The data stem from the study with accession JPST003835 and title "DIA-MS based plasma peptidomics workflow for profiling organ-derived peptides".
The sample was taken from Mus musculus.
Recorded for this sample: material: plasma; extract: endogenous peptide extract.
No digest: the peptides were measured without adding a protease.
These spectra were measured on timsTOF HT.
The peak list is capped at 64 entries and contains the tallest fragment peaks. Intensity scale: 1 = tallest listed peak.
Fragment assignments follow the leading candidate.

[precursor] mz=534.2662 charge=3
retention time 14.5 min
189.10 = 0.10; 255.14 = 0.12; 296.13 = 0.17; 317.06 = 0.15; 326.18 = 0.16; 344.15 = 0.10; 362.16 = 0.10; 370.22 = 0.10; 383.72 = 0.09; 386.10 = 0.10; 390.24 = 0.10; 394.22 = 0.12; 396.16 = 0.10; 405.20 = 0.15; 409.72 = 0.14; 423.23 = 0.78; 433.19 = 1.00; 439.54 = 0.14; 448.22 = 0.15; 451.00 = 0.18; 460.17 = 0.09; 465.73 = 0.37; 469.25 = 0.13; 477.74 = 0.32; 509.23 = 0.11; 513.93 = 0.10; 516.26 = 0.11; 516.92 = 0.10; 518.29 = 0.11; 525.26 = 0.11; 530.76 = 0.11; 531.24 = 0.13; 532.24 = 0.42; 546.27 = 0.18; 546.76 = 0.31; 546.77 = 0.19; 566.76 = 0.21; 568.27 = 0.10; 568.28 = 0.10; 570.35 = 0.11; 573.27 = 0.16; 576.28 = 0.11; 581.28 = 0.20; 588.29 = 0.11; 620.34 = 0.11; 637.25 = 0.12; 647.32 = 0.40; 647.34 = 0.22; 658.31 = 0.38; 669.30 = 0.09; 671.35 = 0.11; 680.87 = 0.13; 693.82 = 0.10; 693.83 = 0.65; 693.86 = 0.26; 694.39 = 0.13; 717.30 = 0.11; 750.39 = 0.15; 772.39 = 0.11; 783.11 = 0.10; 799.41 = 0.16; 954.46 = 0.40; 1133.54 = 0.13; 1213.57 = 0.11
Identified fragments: 255.14 is y2 +VH, 326.18 is y3 +A, 423.23 is y4 +P, 671.35 is y6 +FT, 954.46 is y9 +PAD, 477.74 is y9^2, 546.27 is y10^2 +H, 658.31 is y12^2 +SH, 693.83 is y13^2 +A, 750.39 is y14^2 +L, 647.32 is b6, 465.73 is b9^2 +PAD, 296.13 is int(ASH), 344.15 is int(SHH-18), 362.16 is int(SHH), 433.19 is int(ASHH), 532.24 is int(PADFT), 546.77 is y10^2 M+1
Shortlist:
- TLASHHPADFTPAVH [99%]
Modified residues: none; Molecular formula: C72H105N21O21; Theoretical neutral mass: 1599.7794 Da; Precursor error: -1.6 ppm; Matched intensity: 50%; Cleavages seen: 9 of 14